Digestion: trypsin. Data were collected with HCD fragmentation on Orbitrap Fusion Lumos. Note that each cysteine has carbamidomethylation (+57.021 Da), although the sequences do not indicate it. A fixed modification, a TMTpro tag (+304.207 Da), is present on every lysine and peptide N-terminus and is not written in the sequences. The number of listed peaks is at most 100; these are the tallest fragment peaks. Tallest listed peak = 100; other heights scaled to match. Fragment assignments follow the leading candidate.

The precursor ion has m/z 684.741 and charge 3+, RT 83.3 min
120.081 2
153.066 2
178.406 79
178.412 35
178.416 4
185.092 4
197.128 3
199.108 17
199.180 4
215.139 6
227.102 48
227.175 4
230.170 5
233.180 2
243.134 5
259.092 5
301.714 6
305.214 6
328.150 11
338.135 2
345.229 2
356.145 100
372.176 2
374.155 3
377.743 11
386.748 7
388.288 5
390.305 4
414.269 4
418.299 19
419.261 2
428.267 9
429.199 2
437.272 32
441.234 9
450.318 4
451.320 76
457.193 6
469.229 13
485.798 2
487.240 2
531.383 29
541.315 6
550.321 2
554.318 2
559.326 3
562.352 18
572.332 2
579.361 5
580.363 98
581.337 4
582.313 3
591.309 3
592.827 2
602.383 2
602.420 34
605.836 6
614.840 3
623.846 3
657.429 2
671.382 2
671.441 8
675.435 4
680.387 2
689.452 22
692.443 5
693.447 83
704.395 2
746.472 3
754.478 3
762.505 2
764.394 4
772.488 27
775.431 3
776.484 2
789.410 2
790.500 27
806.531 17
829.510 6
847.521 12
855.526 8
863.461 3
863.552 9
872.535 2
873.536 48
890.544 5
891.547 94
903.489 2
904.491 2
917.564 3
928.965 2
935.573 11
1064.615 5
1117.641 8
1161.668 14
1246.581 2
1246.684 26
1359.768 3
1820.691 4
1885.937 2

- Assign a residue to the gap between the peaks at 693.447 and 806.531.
  Spacing 113.084 -> leucine or isoleucine (L/I), residue mass 113.084.

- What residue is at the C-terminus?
  Residue: lysine (K).

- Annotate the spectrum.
  TP internal (199.108) | IL-CO internal (199.180) | EI-CO internal (215.139) | PE internal (227.102) | IL internal (227.175) | EI internal (243.134) | EE internal (259.092) | cleaved tag (305.214) | TPE internal (328.150) | PEE-H2O internal (338.135) | PEE internal (356.145) | EEI internal (372.176) | a(1) (390.305) | b(1) (418.299) | TTPE internal (429.199) | y(1) (451.320) | TPEE internal (457.193) | PEEI internal (469.229) | b(2) (531.383) | y(2)-H2O (562.352) | y(7)-H2O²⁺ (572.332) | y(2) (580.363) | y(7)²⁺ (581.337) | PEEIL internal (582.313) | b(3) (602.420) | b(4)-H2O (671.441) | y(3)-H2O (675.435) | b(4) (689.452) | y(3) (693.447) | a(5) (762.505) | b(5)-H2O (772.488) | b(5) (790.500) | y(4) (806.531) | a(6) (863.552) | b(6)-H2O (873.536) | b(6) (891.547) | y(5)-H2O (917.564) | y(5) (935.573) | y(6) (1064.615) | b(8) (1117.641) | y(7) (1161.668) | b(9) (1246.684) | b(10) (1359.768)

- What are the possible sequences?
  LLASTTPEEILEK (0.99)

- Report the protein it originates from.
  UPF0235 protein C15orf40 (C15orf40, Q8WUR7), residues 133 to 145.

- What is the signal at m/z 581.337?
  At m/z 581.337 the ion is y(7)²⁺, which denotes the last 7 residues (PEEILEK), charge 2+.

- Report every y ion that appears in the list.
  y1, y2, y3, y4, y5, y6 and y7.